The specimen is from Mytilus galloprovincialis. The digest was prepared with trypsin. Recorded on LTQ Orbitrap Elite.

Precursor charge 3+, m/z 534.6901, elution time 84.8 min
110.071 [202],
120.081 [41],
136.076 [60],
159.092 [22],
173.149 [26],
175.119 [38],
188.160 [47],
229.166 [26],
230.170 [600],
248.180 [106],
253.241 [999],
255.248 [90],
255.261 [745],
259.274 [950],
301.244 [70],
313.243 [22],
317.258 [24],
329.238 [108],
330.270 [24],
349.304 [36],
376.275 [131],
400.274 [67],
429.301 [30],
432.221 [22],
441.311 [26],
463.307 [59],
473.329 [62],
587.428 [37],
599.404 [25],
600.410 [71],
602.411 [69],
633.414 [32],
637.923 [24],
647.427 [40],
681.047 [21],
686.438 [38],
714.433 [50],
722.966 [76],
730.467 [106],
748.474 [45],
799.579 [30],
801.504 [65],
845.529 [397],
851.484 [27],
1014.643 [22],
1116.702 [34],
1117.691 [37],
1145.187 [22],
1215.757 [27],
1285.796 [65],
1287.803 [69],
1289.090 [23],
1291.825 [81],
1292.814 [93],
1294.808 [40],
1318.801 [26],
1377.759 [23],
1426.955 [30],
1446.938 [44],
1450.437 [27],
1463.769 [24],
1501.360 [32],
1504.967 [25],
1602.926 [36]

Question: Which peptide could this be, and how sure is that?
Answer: [TMT6plex]-VAK[TMT6plex]PTLASK[TMT6plex], probability 0.99

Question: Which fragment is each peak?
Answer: 230.170 (intact tag) | 301.244 (a1) | 329.238 (b1) | 376.275 (y1) | 400.274 (b2) | 463.307 (y2) | 647.427 (y4) | 730.467 (y5-H2O) | 748.474 (y5) | 845.529 (y6)

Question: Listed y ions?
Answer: y1, y2, y4, y5 and y6.

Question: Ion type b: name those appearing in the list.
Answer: b1 and b2.

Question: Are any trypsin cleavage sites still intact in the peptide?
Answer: The peptide contains none.

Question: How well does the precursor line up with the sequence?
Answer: m/z (calc) = 534.6901; error = 0.0 ppm.